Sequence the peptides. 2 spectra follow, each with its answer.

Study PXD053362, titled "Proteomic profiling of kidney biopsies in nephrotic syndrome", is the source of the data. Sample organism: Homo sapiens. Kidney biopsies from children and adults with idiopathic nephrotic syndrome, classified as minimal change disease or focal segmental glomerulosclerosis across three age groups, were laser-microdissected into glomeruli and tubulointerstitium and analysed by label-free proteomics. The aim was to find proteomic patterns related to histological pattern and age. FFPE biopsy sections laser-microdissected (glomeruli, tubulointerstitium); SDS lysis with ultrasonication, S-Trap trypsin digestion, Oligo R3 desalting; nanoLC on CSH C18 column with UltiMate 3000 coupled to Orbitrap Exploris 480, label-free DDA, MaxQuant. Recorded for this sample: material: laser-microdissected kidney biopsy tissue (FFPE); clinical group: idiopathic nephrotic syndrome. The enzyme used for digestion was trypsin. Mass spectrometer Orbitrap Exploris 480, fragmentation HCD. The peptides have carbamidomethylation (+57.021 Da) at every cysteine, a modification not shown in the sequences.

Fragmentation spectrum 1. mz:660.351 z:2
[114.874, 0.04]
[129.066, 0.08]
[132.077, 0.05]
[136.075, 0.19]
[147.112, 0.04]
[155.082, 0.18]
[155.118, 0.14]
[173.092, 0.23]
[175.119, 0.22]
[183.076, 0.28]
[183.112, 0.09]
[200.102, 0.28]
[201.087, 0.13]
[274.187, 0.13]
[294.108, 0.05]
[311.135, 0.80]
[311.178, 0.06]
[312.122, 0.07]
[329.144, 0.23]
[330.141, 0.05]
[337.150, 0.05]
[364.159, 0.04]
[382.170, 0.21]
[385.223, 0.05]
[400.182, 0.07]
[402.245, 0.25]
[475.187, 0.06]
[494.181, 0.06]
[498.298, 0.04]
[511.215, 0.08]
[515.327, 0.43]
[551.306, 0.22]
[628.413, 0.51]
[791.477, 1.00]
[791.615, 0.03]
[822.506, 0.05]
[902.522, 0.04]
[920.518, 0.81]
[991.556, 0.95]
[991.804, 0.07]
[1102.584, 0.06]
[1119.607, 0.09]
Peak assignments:
  175.119 y1
  274.187 y2
  402.245 y3
  515.327 y4
  628.413 y5
  791.477 y6
  920.518 y7
  991.556 y8
  1119.607 y9
  201.087 b2
  329.144 b3
  400.182 b4
  385.223 y3-17
  498.298 y4-17
  1102.584 y9-17
  551.306 y9-18^2+
  183.076 b2-18
  311.135 b3-18
  312.122 b3-17
  382.170 b4-18
  511.215 b5-18
  173.092 a2
  200.102 int(AQ)
  136.075 imm(Y)
Assignment: EAQAEYLLQVR (prob. 0.99)
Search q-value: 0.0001
Taxon: Homo sapiens
Order not shown by the fragments: E1-A2

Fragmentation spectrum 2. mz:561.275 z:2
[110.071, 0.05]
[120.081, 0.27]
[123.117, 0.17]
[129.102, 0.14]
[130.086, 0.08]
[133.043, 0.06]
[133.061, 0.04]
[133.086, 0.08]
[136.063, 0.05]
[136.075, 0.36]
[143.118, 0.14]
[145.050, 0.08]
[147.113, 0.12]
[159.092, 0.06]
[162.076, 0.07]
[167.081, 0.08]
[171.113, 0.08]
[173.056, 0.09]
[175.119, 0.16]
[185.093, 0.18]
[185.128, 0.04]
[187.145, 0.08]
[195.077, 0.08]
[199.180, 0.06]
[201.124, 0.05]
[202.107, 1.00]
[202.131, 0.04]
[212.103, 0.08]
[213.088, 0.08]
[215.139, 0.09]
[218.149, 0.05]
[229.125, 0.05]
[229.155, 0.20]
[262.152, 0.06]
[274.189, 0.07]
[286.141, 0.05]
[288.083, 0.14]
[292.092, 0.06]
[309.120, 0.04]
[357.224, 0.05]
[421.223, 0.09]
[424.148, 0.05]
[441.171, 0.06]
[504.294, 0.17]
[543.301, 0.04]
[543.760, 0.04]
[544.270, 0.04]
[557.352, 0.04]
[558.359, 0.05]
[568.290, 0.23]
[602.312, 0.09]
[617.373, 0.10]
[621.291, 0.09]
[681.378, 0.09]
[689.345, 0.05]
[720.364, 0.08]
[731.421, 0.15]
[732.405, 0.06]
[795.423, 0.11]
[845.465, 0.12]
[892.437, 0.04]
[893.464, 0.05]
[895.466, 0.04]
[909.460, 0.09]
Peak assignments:
  175.119 y1
  274.189 y2
  421.223 y3
  568.290 y4
  681.378 y5
  795.423 y6
  909.460 y7
  213.088 b2
  441.171 b4
  357.224 y3-64
  504.294 y4-64
  617.373 y5-64
  731.421 y6-64
  845.465 y7-64
  892.437 y7-17
  195.077 b2-18
  309.120 b3-18
  424.148 b4-17
  185.093 a2
  120.081 imm(F)
Assignment: DPNNLFM(+15.99)VR (prob. 0.99)
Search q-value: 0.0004
Taxon: Homo sapiens
Order not shown by the fragments: D1-P2